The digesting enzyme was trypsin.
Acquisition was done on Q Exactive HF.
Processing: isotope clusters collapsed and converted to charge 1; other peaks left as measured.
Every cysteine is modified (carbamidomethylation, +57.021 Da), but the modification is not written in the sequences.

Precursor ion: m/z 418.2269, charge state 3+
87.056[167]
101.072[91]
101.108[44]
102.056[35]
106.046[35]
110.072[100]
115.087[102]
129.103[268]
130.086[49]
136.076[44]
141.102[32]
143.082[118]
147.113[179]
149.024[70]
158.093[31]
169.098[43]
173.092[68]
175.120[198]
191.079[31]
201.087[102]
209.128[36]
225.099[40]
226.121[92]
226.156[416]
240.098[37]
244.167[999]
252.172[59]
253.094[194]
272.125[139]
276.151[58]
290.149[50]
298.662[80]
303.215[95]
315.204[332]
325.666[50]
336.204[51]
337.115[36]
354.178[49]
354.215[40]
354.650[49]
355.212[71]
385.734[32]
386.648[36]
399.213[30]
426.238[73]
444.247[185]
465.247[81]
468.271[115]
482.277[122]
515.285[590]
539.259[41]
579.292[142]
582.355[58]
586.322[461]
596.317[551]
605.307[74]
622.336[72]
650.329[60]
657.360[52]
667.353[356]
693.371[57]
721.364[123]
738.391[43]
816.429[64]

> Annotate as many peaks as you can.
ion	m/z
y1 +K	147.113
y2 +P	244.167
y3 +A	315.204
y4 +E	444.247
y5 +A	515.285
y6 +A	586.322
y7 +A	657.360
b2 +KP	226.156
b3 +Q	354.215
b4 +Q	482.277
b5 +N	596.317
b5^2+	298.662
b6 +A	667.353
b7 +A	738.391
y1-18	129.103
y1-17	130.086
y4-18	426.238
b2-17	209.128
b3-18	336.204
b3-17^2+	169.098
b4-17	465.247
b5-17	579.292
b5-17^2+	290.149
b6-17	650.329
b6-17^2+	325.666
b7-17	721.364
a1	101.108
int(AA-28)	115.087
int(AA)	143.082
int(AE-28)	173.092
int(AE)	201.087
int(PQ)	226.121
int(AAE)	272.125
int(PQQ)	354.178
int(PQQNA)	539.259
imm(N)	87.056
imm(Q)	101.072
imm(E)	102.056

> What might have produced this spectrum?
KPQQNAAAEAPK
Reliability: 0.99

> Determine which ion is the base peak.
The ion observed at m/z 244.167 is y2. It represents the last 2 residues (PK), charge 1+.

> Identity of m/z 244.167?
The ion observed at m/z 244.167 is y2. It represents the last 2 residues (PK), charge 1+.